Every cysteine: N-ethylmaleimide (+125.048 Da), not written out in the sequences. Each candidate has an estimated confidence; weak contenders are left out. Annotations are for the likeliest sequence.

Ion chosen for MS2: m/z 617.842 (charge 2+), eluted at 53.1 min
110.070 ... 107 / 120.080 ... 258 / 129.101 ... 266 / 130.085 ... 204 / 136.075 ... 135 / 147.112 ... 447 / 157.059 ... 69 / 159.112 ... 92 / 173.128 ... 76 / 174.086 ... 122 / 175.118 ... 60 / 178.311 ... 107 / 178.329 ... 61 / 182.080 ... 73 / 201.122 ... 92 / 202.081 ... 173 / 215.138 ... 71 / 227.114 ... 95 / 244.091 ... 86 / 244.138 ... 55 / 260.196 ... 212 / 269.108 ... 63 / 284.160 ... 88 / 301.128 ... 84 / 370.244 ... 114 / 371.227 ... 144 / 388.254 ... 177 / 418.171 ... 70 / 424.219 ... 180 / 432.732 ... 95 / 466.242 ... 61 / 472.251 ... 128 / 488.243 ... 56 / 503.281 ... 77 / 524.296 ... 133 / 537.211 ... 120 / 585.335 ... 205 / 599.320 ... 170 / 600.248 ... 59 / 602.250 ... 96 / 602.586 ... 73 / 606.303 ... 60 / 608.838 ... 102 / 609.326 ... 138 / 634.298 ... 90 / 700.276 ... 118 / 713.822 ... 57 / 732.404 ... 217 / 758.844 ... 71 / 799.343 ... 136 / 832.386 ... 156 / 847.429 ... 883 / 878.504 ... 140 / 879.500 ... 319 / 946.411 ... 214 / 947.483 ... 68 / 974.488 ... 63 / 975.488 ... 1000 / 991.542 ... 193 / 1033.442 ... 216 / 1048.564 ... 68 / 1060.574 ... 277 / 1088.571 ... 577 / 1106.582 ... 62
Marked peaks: y_1 = 147.112, y_2 = 260.196, y_3 = 388.254, y_4 = 503.281, y_8 = 991.542, b_2 = 244.138, b_4 = 472.251, b_5 = 585.335, b_6 = 732.404, b_7 = 847.429, b_7²⁺ = 424.219, b_8 = 975.488, b_8²⁺ = 488.243, b_9 = 1088.571, y_1-H2O = 129.101, y_1-NH3 = 130.085, y_3-H2O = 370.244, y_3-NH3 = 371.227, b_2-NH3 = 227.114, a_9 = 1060.574, p-H2O²⁺ = 608.838, p-NH3²⁺ = 609.326, DQ internal = 244.091, imm(F) = 120.080
Assignment: SRVELFDQLK (confident, 99%)
Molecular formula: C55H91N15O17
Monoisotopic mass: 1233.6717 Da
Share of listed intensity explained: 59%
Backbone bonds with an ion: 7 of 9
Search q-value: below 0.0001
Measured neutral mass: 1233.669 Da
Specificity: one end was not made by the enzyme

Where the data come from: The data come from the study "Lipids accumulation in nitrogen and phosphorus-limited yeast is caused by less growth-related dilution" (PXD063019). The study's record names Yarrowia lipolytica and Rhodotorula toruloides. Recorded for this sample: strain: IFO0880; material: cells; method: label-free data-dependent acquisition, Orbitrap Fusion Lumos. Proteolysis: trypsin. The spectra were recorded with HCD fragmentation.